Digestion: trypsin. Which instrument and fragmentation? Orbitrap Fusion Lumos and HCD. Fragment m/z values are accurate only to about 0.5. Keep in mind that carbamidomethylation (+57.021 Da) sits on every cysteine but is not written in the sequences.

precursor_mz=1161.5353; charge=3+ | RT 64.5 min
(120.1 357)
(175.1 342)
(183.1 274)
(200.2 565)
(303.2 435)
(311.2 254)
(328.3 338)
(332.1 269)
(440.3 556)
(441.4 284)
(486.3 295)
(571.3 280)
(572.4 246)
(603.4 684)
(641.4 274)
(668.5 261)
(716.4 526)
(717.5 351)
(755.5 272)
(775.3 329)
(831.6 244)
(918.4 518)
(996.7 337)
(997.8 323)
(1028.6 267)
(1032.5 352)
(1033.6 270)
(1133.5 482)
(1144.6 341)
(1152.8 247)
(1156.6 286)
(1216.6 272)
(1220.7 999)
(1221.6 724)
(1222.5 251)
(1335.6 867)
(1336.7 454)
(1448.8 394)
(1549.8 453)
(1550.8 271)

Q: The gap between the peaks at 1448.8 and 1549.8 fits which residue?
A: The match is threonine (T): gap 101.0, residue mass 101.0.

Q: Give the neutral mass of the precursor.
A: Multiplying (m/z − 1.00728) by 3 gives a neutral mass of 3481.584 Da.

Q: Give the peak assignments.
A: 175.1 y1+ +R | 303.2 y2+ +Q | 440.3 y3+ +H | 603.4 y4+ +Y | 716.4 y5+ +I | 831.6 y6+ +D | 918.4 y7+ +S | 1032.5 y8+ +N | 1133.5 y9+ +T | 1220.7 y10+ +S | 1335.6 y11+ +D | 668.5 y11++ | 1448.8 y12+ +L | 1549.8 y13+ +T | 775.3 y13++ | 1156.6 y20++ | 200.2 b2+ +AQ | 328.3 b3+ +Q | 486.3 b5+ +GT | 183.1 b2-NH3+ | 311.2 b3-NH3+ | 571.3 a6+ | 120.1 F immonium | 1033.6 y8+ isotope | 1221.6 y10+ isotope | 1336.7 y11+ isotope | 1550.8 y13+ isotope

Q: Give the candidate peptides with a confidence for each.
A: AQQGTLDNDVESDFQTAITLDSTNSDIYHQR, almost certain, 99%

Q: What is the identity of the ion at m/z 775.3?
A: At m/z 775.3 the ion is y13++, which denotes the last 13 residues (TLDSTNSDIYHQR), charge 2+.

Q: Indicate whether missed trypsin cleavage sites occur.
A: No missed sites.